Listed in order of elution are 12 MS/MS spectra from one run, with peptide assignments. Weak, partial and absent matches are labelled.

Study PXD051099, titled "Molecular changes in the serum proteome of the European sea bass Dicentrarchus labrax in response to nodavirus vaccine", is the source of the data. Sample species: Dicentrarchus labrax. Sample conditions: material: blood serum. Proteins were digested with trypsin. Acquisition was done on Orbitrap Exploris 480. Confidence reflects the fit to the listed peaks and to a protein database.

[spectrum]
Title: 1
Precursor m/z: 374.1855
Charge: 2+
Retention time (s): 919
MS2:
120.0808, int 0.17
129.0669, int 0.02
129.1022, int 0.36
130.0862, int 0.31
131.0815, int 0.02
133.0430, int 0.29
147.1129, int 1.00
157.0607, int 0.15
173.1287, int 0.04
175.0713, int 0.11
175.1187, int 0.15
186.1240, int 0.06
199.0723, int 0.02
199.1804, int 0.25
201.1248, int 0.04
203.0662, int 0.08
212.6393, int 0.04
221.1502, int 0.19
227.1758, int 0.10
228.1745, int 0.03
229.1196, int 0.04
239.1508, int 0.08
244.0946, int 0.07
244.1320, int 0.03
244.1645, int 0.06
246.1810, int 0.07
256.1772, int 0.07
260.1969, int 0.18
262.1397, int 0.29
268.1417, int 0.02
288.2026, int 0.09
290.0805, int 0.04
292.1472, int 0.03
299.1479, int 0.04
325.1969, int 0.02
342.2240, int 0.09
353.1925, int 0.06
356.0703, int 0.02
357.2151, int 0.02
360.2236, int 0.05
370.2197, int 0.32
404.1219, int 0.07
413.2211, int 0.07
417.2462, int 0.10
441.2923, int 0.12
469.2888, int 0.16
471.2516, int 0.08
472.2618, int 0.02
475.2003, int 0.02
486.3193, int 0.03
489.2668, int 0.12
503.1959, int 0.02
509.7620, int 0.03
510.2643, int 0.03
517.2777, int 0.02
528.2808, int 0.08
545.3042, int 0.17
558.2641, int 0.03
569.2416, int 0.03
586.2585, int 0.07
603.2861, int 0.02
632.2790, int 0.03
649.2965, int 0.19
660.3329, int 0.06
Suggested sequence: no peptide assigned
Measured neutral mass: 746.356 Da

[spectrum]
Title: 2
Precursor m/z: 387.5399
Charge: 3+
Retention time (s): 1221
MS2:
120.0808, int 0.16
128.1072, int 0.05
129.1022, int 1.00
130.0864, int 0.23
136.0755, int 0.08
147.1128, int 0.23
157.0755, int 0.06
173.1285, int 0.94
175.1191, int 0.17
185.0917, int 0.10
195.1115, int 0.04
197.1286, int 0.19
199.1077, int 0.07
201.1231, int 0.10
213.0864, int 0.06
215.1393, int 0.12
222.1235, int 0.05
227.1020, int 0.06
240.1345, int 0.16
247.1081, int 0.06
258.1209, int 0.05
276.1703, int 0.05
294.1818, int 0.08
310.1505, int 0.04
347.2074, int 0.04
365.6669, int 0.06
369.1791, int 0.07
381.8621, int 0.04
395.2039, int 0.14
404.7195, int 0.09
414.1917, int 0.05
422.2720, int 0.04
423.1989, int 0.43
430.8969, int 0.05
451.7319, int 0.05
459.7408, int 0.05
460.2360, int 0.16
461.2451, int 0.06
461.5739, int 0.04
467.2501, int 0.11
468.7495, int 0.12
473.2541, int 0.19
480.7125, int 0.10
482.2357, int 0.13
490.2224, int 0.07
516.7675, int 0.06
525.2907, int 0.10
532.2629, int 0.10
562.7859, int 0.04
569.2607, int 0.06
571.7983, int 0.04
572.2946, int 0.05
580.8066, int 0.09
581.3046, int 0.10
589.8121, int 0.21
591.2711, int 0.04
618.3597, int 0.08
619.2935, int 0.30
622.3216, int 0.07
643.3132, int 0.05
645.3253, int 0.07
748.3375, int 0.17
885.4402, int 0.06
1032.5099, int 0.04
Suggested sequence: not identified
Measured neutral mass: 1159.598 Da

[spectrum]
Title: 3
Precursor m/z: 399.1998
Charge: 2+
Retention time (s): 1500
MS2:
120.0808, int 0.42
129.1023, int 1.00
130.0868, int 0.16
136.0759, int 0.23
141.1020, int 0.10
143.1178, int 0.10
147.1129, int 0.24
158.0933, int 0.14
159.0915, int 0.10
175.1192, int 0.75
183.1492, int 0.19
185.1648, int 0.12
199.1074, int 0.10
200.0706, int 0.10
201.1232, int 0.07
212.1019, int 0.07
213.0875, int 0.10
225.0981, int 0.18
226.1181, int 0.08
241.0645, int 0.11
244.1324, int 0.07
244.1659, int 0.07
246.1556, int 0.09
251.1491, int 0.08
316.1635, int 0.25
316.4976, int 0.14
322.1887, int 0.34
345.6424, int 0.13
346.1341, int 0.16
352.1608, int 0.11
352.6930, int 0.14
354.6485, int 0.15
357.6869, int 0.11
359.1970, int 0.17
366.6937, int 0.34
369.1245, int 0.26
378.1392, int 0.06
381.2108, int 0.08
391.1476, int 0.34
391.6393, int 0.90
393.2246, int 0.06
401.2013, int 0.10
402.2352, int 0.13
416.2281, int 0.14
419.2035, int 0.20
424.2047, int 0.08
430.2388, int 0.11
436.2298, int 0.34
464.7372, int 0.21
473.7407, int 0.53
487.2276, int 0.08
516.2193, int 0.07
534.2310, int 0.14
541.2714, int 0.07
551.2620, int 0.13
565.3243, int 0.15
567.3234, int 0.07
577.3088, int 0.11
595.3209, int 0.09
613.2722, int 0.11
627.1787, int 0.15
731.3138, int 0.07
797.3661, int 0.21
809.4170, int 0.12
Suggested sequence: no reliable match
Measured neutral mass: 796.385 Da

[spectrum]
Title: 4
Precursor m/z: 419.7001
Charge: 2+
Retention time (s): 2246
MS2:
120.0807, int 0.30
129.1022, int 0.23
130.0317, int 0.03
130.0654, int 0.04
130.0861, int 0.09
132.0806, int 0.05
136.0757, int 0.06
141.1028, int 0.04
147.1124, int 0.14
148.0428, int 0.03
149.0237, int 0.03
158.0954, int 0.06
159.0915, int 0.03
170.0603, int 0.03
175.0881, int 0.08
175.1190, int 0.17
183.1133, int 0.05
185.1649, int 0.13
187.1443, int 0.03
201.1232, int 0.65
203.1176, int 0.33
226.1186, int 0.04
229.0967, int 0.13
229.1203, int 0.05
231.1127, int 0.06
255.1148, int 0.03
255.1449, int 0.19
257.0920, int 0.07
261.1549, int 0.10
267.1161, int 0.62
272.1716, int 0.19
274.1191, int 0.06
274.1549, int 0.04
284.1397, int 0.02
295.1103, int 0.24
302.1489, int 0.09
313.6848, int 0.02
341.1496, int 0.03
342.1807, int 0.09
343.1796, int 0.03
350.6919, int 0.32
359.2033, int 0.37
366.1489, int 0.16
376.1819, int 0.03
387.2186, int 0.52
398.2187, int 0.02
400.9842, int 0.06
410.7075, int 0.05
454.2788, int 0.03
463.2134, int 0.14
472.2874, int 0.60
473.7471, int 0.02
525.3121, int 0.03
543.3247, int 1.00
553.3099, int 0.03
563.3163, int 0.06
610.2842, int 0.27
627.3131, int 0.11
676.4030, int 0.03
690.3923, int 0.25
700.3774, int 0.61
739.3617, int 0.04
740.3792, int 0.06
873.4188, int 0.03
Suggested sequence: VEYADNK, outside chance, 35%
Measured neutral mass: 837.386 Da
Peak identities:
- 147.1124: y1
- 261.1549: y2
- 376.1819: y3
- 610.2842: y5
- 229.1203: b2
- 463.2134: b4
- 129.1022: y1-H2O
- 130.0861: y1-NH3
- 201.1232: a2
- 136.0757: immonium Y
Further peaks fit a co-eluting peptide: M[+15.9949]FALSPR/2 at m/z 419.22, with y1 175.1190, y2 272.1716, b2 295.1103, y3 359.2033, b3 366.1489, y4 472.2874, y5 543.3247, y6 690.3923

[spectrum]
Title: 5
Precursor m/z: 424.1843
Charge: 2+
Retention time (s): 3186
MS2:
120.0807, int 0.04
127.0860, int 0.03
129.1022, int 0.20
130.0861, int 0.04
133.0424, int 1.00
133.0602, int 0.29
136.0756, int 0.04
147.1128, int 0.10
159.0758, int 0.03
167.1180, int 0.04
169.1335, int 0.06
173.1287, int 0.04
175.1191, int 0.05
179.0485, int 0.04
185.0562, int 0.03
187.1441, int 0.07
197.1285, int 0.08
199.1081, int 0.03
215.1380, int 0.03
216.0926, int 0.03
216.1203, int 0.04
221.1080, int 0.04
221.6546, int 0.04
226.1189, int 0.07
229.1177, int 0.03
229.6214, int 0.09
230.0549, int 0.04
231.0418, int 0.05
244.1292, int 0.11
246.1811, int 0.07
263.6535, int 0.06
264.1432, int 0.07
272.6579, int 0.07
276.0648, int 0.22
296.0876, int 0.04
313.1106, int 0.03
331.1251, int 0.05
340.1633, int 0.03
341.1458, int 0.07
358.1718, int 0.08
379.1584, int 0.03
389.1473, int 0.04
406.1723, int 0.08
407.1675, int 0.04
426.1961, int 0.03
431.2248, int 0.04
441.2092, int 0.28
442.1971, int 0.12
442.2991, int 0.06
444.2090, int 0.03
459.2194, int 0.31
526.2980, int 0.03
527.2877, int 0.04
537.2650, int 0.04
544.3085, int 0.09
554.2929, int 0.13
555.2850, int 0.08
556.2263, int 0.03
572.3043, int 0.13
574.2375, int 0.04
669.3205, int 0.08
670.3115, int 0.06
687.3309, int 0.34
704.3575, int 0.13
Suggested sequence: unidentified
Measured neutral mass: 846.354 Da

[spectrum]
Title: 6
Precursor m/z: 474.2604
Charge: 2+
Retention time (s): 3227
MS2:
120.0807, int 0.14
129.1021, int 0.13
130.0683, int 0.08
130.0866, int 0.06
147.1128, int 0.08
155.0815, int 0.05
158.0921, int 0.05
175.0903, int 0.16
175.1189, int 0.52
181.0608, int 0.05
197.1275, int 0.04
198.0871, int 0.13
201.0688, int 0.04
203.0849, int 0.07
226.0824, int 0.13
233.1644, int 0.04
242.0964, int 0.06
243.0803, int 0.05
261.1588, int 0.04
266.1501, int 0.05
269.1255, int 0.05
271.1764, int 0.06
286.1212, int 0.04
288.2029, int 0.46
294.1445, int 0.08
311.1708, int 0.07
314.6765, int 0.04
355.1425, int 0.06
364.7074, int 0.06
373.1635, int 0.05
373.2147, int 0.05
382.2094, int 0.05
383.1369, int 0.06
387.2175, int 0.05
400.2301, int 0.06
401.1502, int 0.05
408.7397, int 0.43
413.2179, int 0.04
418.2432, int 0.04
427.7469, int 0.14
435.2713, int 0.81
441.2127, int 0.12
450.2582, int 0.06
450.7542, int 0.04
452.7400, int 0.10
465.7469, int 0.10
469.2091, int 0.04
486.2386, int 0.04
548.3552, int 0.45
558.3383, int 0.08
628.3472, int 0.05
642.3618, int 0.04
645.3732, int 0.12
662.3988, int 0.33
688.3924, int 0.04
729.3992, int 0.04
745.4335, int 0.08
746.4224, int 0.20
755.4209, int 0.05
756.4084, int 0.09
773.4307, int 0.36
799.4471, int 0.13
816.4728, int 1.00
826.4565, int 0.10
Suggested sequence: no reliable match
Measured neutral mass: 946.506 Da

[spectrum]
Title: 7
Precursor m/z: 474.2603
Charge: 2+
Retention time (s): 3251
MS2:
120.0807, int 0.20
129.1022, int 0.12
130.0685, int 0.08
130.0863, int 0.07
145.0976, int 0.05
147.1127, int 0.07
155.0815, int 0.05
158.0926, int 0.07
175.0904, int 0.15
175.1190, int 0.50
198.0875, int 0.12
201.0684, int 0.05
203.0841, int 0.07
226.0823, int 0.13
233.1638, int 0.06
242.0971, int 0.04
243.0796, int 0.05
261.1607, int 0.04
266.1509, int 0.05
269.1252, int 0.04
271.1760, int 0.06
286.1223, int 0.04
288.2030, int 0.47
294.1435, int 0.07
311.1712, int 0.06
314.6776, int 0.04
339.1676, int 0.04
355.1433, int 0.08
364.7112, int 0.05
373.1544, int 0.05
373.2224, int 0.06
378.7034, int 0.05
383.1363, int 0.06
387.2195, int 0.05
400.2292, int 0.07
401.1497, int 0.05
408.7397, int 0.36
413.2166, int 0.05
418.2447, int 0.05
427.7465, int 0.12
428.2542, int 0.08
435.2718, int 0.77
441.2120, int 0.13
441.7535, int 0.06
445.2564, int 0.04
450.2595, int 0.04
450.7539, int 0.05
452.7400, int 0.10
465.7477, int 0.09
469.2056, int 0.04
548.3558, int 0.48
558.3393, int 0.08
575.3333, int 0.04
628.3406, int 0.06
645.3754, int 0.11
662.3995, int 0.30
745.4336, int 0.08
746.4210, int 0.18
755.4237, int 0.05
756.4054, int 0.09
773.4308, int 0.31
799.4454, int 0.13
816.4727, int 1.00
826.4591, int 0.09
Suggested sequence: unassigned
Measured neutral mass: 946.506 Da

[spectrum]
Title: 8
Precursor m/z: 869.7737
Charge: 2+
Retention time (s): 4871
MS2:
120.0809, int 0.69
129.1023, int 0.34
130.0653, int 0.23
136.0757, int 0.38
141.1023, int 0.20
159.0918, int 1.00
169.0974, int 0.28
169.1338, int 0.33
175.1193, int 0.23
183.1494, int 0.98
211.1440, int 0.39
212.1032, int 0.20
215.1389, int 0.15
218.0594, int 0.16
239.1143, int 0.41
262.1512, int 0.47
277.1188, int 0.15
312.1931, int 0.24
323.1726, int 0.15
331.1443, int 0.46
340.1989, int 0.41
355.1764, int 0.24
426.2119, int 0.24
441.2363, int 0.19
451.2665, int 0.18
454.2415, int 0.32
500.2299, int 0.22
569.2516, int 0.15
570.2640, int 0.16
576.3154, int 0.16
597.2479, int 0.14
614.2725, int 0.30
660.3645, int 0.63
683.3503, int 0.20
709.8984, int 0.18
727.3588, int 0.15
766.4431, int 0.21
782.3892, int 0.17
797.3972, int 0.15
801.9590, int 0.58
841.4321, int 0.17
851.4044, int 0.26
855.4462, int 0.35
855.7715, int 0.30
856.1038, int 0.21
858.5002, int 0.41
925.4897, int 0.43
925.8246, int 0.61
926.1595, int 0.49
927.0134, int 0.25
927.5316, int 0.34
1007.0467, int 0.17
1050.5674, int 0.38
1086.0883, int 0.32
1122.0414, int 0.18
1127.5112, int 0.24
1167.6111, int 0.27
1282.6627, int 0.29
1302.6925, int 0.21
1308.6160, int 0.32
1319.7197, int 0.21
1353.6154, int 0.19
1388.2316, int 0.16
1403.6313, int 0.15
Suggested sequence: no reliable match
Measured neutral mass: 1737.533 Da

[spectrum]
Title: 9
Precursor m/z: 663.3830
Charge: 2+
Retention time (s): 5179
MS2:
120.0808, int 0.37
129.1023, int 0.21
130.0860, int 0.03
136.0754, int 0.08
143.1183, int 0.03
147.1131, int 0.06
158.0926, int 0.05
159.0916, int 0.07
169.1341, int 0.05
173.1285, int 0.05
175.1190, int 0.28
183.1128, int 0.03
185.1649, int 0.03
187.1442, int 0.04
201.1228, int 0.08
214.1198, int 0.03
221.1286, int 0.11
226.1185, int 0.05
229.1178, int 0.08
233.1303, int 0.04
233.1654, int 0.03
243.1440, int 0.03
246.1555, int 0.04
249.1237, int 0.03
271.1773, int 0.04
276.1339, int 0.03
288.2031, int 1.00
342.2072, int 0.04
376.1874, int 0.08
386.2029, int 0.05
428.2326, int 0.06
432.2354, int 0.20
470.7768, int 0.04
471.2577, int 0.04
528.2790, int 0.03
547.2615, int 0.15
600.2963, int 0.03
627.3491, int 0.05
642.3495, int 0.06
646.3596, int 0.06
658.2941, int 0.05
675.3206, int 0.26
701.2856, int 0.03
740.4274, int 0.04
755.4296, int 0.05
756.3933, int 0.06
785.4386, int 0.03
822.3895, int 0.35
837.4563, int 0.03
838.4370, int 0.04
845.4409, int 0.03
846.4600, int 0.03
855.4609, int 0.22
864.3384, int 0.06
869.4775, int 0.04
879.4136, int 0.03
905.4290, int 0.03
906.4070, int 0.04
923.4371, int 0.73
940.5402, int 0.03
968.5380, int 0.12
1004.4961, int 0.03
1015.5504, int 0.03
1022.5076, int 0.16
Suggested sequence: no confident match
Measured neutral mass: 1324.751 Da
Several fragments fit a peptide of similar m/z: VNKEGVLDLVTFQDWAR/3 at m/z 664.02, with y1 175.1190, b2 214.1198, y2 246.1555, y3 432.2354, b4 471.2577, b5 528.2790, y4 547.2615, b6 627.3491, y5 675.3206, b7 740.4274, y6 822.3895, b8 855.4609, y7 923.4371, b9 968.5380, y8 1022.5076

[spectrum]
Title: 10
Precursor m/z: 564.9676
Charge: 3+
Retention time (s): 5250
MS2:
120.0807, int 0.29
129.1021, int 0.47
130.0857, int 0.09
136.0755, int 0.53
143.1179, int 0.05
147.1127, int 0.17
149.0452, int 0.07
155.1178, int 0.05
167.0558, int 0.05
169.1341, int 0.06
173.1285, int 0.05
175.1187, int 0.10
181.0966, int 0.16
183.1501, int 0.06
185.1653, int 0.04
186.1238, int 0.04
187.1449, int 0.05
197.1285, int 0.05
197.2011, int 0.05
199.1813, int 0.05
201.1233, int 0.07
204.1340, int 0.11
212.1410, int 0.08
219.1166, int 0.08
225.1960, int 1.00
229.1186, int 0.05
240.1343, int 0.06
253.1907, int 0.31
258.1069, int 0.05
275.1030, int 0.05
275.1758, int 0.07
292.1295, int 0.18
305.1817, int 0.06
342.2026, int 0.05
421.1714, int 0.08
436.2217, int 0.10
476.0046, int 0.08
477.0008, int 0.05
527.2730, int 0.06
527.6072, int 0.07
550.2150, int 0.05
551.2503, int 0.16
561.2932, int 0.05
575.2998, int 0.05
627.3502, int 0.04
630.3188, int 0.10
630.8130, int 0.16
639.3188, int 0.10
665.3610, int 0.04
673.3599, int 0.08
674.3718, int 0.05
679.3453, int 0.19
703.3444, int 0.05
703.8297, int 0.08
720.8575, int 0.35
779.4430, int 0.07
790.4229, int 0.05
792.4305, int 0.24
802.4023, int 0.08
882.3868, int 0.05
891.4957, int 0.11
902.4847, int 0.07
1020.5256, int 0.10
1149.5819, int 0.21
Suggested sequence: KVLNESMKSTAQTAGK, outside chance, 15%; VPVGDQPVDIEQQIR, outside chance, 15%
Measured neutral mass: 1691.881 Da
Peak identities under the best match:
- 147.1127: y1
- 204.1340: y2
- 275.1758: y3
- 891.4957: y9
- 802.4023: b7
- 129.1021: y1-H2O
- 130.0857: y1-NH3
- 186.1238: y2-H2O

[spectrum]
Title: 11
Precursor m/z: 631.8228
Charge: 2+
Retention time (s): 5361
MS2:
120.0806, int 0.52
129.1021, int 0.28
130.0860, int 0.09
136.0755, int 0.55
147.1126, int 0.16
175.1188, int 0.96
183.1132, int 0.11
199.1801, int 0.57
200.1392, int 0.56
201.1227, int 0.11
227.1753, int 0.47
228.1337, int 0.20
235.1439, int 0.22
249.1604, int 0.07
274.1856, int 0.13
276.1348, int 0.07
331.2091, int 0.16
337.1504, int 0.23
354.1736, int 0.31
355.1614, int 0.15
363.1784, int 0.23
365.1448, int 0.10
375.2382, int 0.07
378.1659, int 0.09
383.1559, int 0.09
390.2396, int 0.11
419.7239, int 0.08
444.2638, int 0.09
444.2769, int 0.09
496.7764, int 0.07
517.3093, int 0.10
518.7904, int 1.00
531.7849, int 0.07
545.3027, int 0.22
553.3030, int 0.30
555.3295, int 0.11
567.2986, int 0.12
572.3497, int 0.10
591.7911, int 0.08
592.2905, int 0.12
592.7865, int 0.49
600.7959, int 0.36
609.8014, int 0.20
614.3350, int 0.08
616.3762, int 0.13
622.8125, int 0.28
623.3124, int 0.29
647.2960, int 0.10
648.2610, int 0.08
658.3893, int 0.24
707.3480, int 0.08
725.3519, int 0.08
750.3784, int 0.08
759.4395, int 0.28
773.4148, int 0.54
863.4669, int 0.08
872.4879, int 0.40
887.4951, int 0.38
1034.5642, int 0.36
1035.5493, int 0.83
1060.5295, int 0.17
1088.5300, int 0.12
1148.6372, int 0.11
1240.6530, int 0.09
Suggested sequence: no peptide assigned
Measured neutral mass: 1261.631 Da
Several fragments fit a peptide of similar m/z: ILYVDLTATPR/2 at m/z 631.36, with y1 175.1188, b2 227.1753, b3 390.2396, y5 545.3027, y6 658.3893, y7 773.4148, y8 872.4879, y9 1035.5493, y10 1148.6372

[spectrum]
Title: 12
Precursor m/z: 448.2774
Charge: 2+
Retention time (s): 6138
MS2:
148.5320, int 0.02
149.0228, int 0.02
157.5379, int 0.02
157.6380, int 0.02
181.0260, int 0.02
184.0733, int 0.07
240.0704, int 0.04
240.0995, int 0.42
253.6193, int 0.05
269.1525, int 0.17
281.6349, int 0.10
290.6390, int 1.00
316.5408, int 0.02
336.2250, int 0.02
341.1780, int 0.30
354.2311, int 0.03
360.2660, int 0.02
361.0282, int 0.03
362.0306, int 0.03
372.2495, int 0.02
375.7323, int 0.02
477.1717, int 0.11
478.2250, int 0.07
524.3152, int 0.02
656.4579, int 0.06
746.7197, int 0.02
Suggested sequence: no peptide assigned
Measured neutral mass: 894.540 Da